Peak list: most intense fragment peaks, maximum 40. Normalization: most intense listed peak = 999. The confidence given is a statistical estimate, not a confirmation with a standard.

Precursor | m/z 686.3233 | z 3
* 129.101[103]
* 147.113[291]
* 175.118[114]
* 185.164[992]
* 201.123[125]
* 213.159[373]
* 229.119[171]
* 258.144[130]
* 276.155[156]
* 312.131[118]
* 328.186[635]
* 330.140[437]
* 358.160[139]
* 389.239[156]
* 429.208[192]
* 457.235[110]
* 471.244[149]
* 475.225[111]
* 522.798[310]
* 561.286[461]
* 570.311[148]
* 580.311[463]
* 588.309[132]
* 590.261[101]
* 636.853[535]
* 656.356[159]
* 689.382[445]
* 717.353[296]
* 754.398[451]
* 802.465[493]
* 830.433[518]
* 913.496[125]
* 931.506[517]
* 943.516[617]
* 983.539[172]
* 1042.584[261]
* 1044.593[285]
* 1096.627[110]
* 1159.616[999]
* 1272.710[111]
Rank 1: AGRPGFPDHDEFMLGTGPR
Match probability: 60%
Not ruled out: M(+15.99)GFDMNNAWRISNINEK at M+1, probability 5%; anything else, probability 35%
Another sequence also explains some of the peaks.
Measured neutral mass: 2055.948 Da
Matched peaks (first sequence): 175.118 [y1], 590.261 [b11++]
Looks chimeric with: NSQVILEIDNAR [z=2] - 330.140 [b3], 429.208 [b4], 475.225 [y4], 588.309 [y5], 717.353 [y6], 830.433 [y7], 943.516 [y8], 1042.584 [y9]

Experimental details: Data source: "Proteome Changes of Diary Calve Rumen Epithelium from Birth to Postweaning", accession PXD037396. Origin (species): Bos taurus. Sample details: strain: Holstein; material: rumen epithelium. The peptides come from proteins digested with trypsin. The peptide ions were fragmented by HCD; the mass spectrometer was Q Exactive HF.